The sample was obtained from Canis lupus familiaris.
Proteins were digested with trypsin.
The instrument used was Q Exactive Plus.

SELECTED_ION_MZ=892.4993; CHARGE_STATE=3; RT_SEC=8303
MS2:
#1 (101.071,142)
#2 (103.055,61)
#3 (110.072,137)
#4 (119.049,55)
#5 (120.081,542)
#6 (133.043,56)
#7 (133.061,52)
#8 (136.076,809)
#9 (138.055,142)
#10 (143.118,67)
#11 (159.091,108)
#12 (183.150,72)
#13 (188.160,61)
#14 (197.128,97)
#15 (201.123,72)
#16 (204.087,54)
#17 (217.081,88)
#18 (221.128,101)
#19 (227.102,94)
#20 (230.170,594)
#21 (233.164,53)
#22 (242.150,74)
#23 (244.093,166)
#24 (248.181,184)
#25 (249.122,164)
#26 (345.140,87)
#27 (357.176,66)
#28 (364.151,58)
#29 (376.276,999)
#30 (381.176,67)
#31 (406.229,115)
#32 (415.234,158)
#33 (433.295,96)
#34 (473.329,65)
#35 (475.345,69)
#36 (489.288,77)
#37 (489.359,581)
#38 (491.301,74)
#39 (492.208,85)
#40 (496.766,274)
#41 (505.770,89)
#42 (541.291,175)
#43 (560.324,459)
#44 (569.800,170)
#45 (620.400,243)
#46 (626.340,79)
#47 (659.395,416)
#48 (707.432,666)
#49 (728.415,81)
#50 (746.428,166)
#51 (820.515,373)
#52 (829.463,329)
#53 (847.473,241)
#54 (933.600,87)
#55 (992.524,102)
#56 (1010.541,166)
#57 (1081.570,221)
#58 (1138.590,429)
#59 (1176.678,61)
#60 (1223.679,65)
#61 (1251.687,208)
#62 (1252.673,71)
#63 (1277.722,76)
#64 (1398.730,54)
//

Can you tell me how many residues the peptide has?
Number of residues: 21.

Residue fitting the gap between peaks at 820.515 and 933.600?
Observed 113.085, residue mass 113.084, matched to leucine or isoleucine (L/I).

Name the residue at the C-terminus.
Lysine (K).

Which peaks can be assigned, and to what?
376.276: y1
489.359: y2
620.400: y3
707.432: y4
820.515: y5
933.600: y6
1176.678: y8
1277.722: y9
489.288: b3
560.324: b4
659.395: b5
746.428: b6
847.473: b7
1010.541: b8
1081.570: b9
1138.590: b10
1251.687: b11
1398.730: b12
728.415: b6-H2O
829.463: b7-H2O
992.524: b8-H2O
1223.679: a11
201.123: internal LS
217.081: internal TD
221.128: internal FT-CO
242.150: internal QL
244.093: internal DQ
249.122: internal FT
345.140: internal TDQ
357.176: internal DQL
364.151: internal FTD
492.208: internal FTDQ
101.071: immonium Q
120.081: immonium F
136.076: immonium Y
230.170: whole tag

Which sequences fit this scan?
{"[TMT6plex]-STAAVSTYAGIFTDQLLSMLK[TMT6plex]": "almost certain"}

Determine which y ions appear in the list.
y1, y2, y3, y4, y5, y6, y8 and y9.

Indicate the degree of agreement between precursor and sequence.
+3.9 ppm, based on a calculated m/z of 892.4959.

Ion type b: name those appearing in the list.
b3, b4, b5, b6, b7, b8, b9, b10, b11 and b12.

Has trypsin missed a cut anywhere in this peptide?
There are none.